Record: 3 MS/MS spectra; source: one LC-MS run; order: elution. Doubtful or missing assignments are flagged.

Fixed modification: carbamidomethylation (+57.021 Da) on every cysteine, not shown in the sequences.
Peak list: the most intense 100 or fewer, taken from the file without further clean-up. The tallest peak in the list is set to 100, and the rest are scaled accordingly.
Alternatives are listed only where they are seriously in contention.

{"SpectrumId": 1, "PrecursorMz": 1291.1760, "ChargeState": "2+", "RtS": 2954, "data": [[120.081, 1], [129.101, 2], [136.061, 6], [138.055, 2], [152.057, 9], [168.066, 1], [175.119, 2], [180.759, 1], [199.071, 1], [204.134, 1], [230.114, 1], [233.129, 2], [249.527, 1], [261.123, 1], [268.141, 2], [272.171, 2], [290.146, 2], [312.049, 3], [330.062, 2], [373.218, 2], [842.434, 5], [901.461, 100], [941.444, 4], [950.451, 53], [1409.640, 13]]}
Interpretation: NVLKAIEQADLLQEDAKEAETPR (0.50)
Annotation:
  901.461 y8
  175.119 y1
  373.218 y3
  272.171 y2

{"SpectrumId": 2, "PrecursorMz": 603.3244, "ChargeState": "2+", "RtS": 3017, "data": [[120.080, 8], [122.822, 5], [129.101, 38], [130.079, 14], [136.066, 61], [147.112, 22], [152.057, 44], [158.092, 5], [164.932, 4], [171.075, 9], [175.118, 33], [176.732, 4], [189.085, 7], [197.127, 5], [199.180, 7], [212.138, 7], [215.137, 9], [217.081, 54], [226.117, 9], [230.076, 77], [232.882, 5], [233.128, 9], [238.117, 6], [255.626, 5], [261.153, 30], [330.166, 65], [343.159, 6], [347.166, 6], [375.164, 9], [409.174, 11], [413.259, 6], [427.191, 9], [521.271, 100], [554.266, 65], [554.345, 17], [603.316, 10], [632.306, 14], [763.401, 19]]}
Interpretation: TDLLLEPYNK (0.95)
Annotation:
  521.271 y4
  330.166 b3
  217.081 b2
  129.101 y1-H2O
  261.153 y2
  147.112 y1
  763.401 y6
  632.306 y5-H2O
  375.164 PYN internal
  189.085 a2

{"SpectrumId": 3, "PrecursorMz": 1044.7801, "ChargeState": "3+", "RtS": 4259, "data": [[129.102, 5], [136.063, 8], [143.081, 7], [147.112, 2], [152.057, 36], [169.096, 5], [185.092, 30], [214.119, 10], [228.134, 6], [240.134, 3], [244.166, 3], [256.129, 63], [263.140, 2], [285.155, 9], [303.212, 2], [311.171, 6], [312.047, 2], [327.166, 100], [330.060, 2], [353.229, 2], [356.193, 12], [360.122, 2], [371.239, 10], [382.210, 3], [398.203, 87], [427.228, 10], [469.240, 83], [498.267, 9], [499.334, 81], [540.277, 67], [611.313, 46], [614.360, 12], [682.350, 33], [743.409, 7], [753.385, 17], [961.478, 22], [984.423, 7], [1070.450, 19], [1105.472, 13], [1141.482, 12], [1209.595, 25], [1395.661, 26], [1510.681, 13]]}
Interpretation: (+42.01)-AAAAAAAAAAAAGDS(+79.97)DSWDADTFSMEDPVRK (0.60); or (+42.01)-AAAAAAAAAAAAGDSDS(+79.97)WDADTFSMEDPVRK (0.40)
These differ only in where the modification sits.
Annotation for the first candidate:
  327.166 b4
  398.203 b5
  469.240 b6
  499.334 y4
  540.277 b7
  256.129 b3
  611.313 b8
  682.350 b9
  185.092 b2
  1395.661 y12
  1209.595 y10
  961.478 y8
  1070.450 y19-H3PO4++
  753.385 b10
  1510.681 y13
  1141.482 y21-H3PO4++
  614.360 y5
  214.119 AAA internal
  285.155 AAAA internal
  743.409 y6
  143.081 AA internal
  984.423 y17-H3PO4++
  228.134 a3
  129.102 y1-H2O
  303.212 y2
  353.229 PVR internal
  147.112 y1

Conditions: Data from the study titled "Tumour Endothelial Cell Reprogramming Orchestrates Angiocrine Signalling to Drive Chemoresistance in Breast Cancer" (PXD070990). The sample is from Mus musculus. Cells lysed in 8 M urea, reduced, alkylated, trypsin-bead digested, C18 desalted; phosphopeptides enriched with TiO2; label-free LC-MS/MS on Q Exactive, Mascot search, Pescal quantification. Cleavage enzyme: trypsin. Instrument of acquisition: Q Exactive.